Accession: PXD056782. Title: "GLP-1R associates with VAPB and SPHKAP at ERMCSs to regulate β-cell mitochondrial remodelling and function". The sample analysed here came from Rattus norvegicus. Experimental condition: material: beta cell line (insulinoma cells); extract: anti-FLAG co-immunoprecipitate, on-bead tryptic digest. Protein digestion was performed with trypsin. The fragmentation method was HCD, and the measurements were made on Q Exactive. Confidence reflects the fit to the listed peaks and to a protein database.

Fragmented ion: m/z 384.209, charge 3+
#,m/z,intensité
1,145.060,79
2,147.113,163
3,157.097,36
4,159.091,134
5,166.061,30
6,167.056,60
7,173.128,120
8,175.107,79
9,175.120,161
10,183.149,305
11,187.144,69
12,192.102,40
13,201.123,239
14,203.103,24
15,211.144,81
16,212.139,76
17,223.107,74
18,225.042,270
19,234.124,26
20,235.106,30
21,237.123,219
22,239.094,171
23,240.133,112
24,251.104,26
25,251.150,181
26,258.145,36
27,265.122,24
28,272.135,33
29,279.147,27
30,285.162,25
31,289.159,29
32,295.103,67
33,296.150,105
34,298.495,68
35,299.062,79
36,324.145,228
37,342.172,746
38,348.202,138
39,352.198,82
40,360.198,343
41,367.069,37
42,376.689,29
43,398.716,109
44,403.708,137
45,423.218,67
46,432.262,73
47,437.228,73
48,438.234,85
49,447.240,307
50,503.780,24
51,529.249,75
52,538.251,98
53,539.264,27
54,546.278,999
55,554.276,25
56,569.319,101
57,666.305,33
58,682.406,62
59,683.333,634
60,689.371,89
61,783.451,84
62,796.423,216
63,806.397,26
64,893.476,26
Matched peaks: [(145.06, "b(2)"), (159.09, "immonium W"), (173.13, "int SL-CO"), (175.12, "y(1)"), (183.15, "int LP-CO"), (201.12, "int SL"), (211.14, "int LP"), (240.13, "b(3)-H2O"), (251.15, "int LH"), (258.15, "b(3)"), (272.14, "y(2)-NH3"), (289.16, "y(2)"), (296.15, "int HW-CO"), (298.50, "y(7)+++"), (324.15, "int HW"), (342.17, "y(5)++"), (348.20, "int PLH"), (360.20, "y(3)"), (398.72, "y(6)++"), (437.23, "int LHW"), (447.24, "y(7)++"), (503.78, "y(8)++"), (529.25, "y(4)-NH3"), (546.28, "y(4)"), (666.31, "y(5)-NH3"), (683.33, "y(5)"), (796.42, "y(6)"), (893.48, "y(7)")]
Best candidate: GSLPLHWANR, 0.99
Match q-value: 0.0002
Protein's organism: Rattus norvegicus
Residues the ladder does not order: G1-S2